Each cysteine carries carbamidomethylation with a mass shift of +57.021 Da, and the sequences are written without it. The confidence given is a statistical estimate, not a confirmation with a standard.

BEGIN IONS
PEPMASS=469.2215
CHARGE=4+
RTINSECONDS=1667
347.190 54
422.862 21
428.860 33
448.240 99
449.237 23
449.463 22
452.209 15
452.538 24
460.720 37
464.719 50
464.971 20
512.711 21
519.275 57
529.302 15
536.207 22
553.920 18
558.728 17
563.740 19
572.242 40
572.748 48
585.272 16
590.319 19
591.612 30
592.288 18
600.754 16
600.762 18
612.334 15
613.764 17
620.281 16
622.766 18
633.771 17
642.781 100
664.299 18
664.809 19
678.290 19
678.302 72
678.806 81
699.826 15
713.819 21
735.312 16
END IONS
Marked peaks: 347.19: y3; 448.24: y4; 519.28: y5; 590.32: y6; 572.24: y11²⁺; 622.77: y12²⁺; 553.92: y16³⁺; 591.61: y17³⁺; 529.30: b5; 585.27: b11²⁺; 642.78: b12²⁺; 678.30: b13²⁺; 713.82: b14²⁺; 512.71: y10-H2O²⁺; 563.74: y11-NH3²⁺; 613.76: y12-H2O²⁺; 664.30: y13-H2O²⁺; 612.33: b6-H2O; 633.77: b12-H2O²⁺; 464.72: p-H2O⁴⁺; 464.97: p-NH3⁴⁺; 572.75: y11²⁺ 13C; 678.81: b13²⁺ 13C
First choice: TLKGETTTEAVDAATAEK with a calcium ion in place of two protons (+37.947 Da); the site is not settled 90%
Organism: Streptococcus sp.
Observed mass: 1872.857 Da

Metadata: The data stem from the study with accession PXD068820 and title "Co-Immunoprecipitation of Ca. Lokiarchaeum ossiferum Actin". The biological source of the sample is Candidatus Lokiarchaeum ossiferum. Sample conditions: material: formaldehyde-crosslinked cell lysate; treatment: anti-Lokiactin antibody pull-down; extract: immunoprecipitation, on-bead digest. Peptides were generated by digestion with trypsin. The mass spectrometer used for acquisition was timsTOF HT.